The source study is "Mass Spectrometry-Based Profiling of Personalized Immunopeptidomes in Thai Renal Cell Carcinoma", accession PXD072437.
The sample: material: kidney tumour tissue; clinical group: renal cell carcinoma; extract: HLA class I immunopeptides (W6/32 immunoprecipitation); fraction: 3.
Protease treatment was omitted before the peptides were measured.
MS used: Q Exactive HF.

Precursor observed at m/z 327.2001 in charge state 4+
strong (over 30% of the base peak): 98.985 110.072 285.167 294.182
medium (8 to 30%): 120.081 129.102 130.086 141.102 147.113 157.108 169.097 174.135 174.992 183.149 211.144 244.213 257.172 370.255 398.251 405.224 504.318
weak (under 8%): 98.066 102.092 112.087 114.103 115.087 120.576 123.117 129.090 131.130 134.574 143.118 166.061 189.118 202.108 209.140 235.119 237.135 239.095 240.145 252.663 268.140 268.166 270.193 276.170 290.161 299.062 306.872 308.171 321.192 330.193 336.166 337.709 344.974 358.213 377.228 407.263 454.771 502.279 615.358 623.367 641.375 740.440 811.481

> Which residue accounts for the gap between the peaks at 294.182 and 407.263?
It works out to 113.081, which fits leucine or isoleucine (L/I) (residue mass 113.084).

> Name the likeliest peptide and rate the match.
{"RQLPAVHPIFK": "99%"}

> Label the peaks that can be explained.
y(1)+: 147.113
y(2)+: 294.182
y(3)+: 407.263
y(4)+: 504.318
y(4)++: 252.663
y(5)+: 641.375
y(5)++: 321.192
y(6)+: 740.440
y(7)+: 811.481
y(8)++: 454.771
b(2)+: 285.167
b(3)+: 398.251
y(1)-H2O+: 129.102
y(1)-NH3+: 130.086
y(2)-H2O+: 276.170
b(2)-NH3+: 268.140
b(2)-NH3++: 134.574
a(2)+: 257.172
a(3)+: 370.255
PA-CO internal: 141.102
PA internal: 169.097
LP-CO internal: 183.149
VH-CO internal: 209.140
LP internal: 211.144
HP internal: 235.119
VH internal: 237.135
PAV internal: 268.166
AVH internal: 308.171
PIF internal: 358.213
PAVH internal: 405.224
PAVHP internal: 502.279
PAVHPI internal: 615.358
Imm-H: 110.072
Imm-R-NH3: 112.087
Imm-F: 120.081

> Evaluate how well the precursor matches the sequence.
The mass error is -0.3 ppm, as the calculated m/z is 327.2002.